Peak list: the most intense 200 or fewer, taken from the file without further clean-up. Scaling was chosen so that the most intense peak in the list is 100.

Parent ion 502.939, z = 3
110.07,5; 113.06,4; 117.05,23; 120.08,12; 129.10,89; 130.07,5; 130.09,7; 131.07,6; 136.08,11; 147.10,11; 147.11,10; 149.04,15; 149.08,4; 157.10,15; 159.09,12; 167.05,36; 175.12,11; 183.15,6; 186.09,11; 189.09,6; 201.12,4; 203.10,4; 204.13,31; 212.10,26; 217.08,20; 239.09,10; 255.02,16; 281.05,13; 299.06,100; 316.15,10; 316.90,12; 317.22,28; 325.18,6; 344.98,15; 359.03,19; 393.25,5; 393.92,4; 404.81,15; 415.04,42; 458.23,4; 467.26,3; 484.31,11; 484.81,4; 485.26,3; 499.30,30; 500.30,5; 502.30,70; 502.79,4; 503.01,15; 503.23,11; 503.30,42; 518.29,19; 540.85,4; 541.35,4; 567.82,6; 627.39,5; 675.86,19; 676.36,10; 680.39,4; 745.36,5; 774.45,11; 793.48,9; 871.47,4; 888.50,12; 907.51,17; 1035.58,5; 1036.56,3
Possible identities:
1) GVSEVFNFKPQVR | high, 99%
Chemical formula: C69H107N19O19
Calculated mass: 1505.7991 Da
Share of listed intensity explained: 26%
Protein match: m7GpppN-mRNA hydrolase (DCP2, P53550)
Neutral mass: 1505.795 Da
Annotation: 129.10 (a2); 499.30 (y4); 675.86 (y11++); 518.29 (y8++); 157.10 (b2); 888.50 (y7); 120.08 (imm. F); 175.12 (y1); 774.45 (y6); 316.15 (VSE internal); 676.36 (y11++ M+1); 325.18 (PQV internal); 567.82 (y9++); 500.30 (y4 M+1); 1035.58 (y8); 627.39 (y5); 871.47 (y7-NH3)

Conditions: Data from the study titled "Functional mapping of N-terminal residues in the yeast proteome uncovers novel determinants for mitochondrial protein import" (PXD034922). Taxonomy: Saccharomyces cerevisiae. The study tests whether N-terminal acetyltransferases NatA, NatB and NatC bind translating ribosomes that make specific sets of proteins, especially mitochondrial precursors for NatC. Protein A-tagged catalytic subunits (Ard1p, Nat3p, Mak3p) were immunoprecipitated by selective translating ribosome affinity purification, with an untagged strain as control. Co-purified proteins were identified by label-free LC-MS/MS in two independent experiments. Recorded for this sample: strain: BY4741; material: cells; genotype: NAT3-protein A tagged; treatment: bait Nat3p (NatB); extract: IgG affinity purification of translating ribosomes (sel-TRAP). Protease used: trypsin. Mass spectrometer: Q Exactive. Fragmentation method: HCD.